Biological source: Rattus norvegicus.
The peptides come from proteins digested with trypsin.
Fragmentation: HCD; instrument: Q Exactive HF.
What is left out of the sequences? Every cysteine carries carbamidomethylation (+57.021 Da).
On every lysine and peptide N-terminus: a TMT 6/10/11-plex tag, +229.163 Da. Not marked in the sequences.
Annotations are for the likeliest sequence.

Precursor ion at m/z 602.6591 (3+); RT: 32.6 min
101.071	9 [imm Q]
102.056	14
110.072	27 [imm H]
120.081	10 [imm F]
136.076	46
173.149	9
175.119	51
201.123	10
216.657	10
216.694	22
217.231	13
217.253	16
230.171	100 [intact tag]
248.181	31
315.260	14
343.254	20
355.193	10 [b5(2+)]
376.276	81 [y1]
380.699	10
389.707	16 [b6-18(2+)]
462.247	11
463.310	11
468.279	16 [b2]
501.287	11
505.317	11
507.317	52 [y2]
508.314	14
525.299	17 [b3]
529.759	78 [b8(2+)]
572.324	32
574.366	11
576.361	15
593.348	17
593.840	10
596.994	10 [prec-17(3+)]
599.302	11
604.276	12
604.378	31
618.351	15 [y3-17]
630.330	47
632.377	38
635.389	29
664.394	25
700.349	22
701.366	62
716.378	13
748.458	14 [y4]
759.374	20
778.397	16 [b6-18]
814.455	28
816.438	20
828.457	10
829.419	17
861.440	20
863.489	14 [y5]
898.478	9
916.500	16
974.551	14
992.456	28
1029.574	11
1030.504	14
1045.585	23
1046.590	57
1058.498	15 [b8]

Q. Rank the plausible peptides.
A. THGPSSFDLQMK
Certainty: 99%